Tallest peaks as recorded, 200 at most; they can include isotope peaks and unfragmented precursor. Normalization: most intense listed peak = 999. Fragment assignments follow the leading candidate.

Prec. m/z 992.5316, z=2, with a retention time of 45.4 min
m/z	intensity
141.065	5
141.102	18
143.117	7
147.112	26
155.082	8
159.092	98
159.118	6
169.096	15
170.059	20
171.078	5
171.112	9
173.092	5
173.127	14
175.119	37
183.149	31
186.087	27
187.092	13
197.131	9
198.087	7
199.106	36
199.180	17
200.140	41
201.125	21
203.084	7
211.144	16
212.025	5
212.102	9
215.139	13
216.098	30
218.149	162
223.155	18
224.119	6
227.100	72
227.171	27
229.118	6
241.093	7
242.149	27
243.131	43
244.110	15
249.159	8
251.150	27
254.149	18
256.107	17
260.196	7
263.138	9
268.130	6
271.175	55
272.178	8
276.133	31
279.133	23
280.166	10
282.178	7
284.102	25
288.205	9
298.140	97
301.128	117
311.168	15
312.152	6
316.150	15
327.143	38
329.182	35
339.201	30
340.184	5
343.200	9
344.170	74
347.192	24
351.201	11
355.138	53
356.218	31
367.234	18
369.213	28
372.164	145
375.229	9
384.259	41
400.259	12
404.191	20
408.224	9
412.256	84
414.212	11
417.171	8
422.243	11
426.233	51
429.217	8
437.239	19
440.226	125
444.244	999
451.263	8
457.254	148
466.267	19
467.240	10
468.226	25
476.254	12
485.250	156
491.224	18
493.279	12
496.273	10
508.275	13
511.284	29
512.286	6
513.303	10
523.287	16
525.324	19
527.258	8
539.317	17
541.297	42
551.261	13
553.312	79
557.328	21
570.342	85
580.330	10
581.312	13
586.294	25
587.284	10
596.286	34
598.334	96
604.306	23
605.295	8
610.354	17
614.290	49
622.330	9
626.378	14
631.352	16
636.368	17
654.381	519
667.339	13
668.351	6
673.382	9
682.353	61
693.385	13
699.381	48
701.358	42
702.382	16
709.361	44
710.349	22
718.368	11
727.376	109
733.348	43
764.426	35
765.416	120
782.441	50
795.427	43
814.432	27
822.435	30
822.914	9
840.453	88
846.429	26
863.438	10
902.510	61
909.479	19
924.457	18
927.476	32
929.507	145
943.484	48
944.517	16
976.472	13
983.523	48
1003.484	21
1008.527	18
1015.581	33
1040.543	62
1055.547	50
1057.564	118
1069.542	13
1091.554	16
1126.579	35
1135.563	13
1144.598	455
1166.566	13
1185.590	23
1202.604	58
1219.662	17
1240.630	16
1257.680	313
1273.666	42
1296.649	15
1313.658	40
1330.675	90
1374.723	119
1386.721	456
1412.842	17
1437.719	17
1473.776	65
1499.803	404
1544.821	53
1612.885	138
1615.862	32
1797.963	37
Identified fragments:
m/z 147.112: y1 +K
m/z 218.149: y2 +A
m/z 347.192: y3 +E
m/z 444.244: y4 +P
m/z 557.328: y5 +I
m/z 654.381: y6 +P
m/z 782.441: y7 +Q
m/z 929.507: y8 +F
m/z 1057.564: y9 +Q
m/z 1144.598: y10 +S
m/z 1257.680: y11 +L
m/z 1386.721: y12 +E
m/z 1499.803: y13 +L
m/z 1612.885: y14 +L
m/z 1797.963: y17 +GGA
m/z 244.110: b2 +WG
m/z 301.128: b3 +G
m/z 372.164: b4 +A
m/z 485.250: b5 +L
m/z 598.334: b6 +L
m/z 727.376: b7 +E
m/z 840.453: b8 +L
m/z 1055.547: b10 +SQ
m/z 1330.675: b12 +FQ
m/z 200.140: y2-H2O
m/z 201.125: y2-NH3
m/z 329.182: y3-H2O
m/z 426.233: y4-H2O
m/z 539.317: y5-H2O
m/z 636.368: y6-H2O
m/z 764.426: y7-H2O
m/z 765.416: y7-NH3
m/z 1040.543: y9-NH3
m/z 1126.579: y10-H2O
m/z 467.240: b5-H2O
m/z 709.361: b7-H2O
m/z 909.479: b9-H2O
m/z 1185.590: b11-NH3
m/z 1313.658: b12-NH3
m/z 344.170: a4
m/z 457.254: a5
m/z 570.342: a6
m/z 699.381: a7
m/z 983.523: parent-H2O 2+
m/z 183.149: PI-CO internal
m/z 186.087: GGA internal
m/z 198.087: SQ-H2O internal
m/z 199.106: PE-CO internal
m/z 211.144: PI internal
m/z 215.139: LE-CO internal
m/z 216.098: SQ internal
m/z 227.100: PE internal
m/z 242.149: GAL internal
m/z 243.131: LE internal
m/z 276.133: QF internal
m/z 298.140: PEA internal
m/z 339.201: QPI internal
m/z 340.184: IPE internal
m/z 356.218: LLE internal
m/z 404.191: QFQ internal
m/z 437.239: PIPE internal
m/z 491.224: SQFQ internal
m/z 508.275: PIPEA internal
m/z 159.092: immonium W
Assignment: WGGALLELSQFQPIPEAK (very high)
Molecular formula: C93H142N22O26
Intensity explained: 70%
Cleavages seen: 17 of 17
Precursor neutral mass: 1983.049 Da

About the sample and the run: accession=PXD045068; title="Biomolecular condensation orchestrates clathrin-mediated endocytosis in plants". Organism of origin: Arabidopsis thaliana. The study asks how the disordered TPLATE complex subunits AtEH1 and AtEH2 drive biomolecular condensation during clathrin-mediated endocytosis in plants. Proximity labelling with AtEH1 fused to TurboID in Arabidopsis cell suspension cultures identified proximal proteins, compared against a large set of TurboID experiments with unrelated baits. Sample conditions: strain: PSB-D; material: cell suspension culture. Digestion enzyme: trypsin. For these measurements the instrument was Q Exactive.